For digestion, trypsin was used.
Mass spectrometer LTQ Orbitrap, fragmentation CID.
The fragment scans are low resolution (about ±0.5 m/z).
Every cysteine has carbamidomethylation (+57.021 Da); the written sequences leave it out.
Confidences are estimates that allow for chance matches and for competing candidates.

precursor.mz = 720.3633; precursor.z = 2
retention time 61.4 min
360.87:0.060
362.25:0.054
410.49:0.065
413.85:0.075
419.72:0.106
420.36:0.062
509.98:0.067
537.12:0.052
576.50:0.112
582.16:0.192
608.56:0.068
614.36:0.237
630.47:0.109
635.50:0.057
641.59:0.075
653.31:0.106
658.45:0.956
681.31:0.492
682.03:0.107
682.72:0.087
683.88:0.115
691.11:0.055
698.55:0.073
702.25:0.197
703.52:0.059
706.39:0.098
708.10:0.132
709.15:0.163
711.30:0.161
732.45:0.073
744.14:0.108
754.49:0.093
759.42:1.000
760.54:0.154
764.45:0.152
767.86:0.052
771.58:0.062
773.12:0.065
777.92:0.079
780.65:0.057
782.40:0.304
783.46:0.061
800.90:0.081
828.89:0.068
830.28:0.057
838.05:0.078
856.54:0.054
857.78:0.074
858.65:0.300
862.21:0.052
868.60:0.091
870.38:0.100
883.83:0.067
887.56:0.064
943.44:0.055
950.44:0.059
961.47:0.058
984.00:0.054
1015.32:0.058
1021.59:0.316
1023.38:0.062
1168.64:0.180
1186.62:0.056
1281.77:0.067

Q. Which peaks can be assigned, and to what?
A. y5 = 658.45, y6 = 759.42, y7 = 858.65, y8 = 1021.59, y9 = 1168.64, y10 = 1281.77, b5 = 582.16, b6 = 681.31, b7 = 782.40, b7-H2O = 764.45, a7 = 754.49, parent-H2O²⁺ = 711.30, y6 13C = 760.54, b7 13C = 783.46

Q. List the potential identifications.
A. SAIFYVTPEQER (near certain)

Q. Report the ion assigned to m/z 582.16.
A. The peak at m/z 582.16 is the ion b5, which here means the first 5 residues (SAIFY), charge 1+.

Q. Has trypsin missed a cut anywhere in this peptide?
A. Missed cleavages: none.